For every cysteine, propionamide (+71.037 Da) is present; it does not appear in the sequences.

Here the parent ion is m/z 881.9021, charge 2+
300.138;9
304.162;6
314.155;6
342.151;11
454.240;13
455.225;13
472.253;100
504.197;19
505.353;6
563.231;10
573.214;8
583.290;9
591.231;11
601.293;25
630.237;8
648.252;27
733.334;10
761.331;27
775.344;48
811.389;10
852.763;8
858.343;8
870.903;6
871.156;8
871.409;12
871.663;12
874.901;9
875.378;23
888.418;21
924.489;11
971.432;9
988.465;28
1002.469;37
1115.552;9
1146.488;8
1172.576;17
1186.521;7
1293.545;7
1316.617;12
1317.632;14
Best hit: [Formyl]-LCMGSGLNLCEPNNK, 85%
Chemical formula: C71H119N21O25S3
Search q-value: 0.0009
Precursor neutral mass: 1761.790 Da
Residues whose order the peaks leave open: L1-M3, P12-K15
Assignments: 472.253 y4 | 775.344 y6 | 1002.469 y8 | 988.465 b9 | 648.252 b6 | 761.331 b7 | 601.293 y5 | 875.378 b8 | 888.418 y7 | 504.197 b4 | 1172.576 y10 | 455.225 y4-NH3 | 454.240 y4-H2O | 1316.617 y12 | 871.409 y7-NH3 | 591.231 b5 | 733.334 a7 | 563.231 a5 | 971.432 b9-NH3 | 583.290 y5-H2O | 1115.552 y9 | 630.237 b6-H2O | 573.214 b5-H2O | 858.343 b8-NH3

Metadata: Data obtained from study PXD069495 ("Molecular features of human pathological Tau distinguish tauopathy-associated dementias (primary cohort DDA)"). Sample origin: Homo sapiens. Sample details: material: cerebral cortex; clinical group: chronic traumatic encephalopathy; extract: sarkosyl-insoluble fraction. Proteins were cut into peptides with trypsin. Analysis was carried out on timsTOF Pro.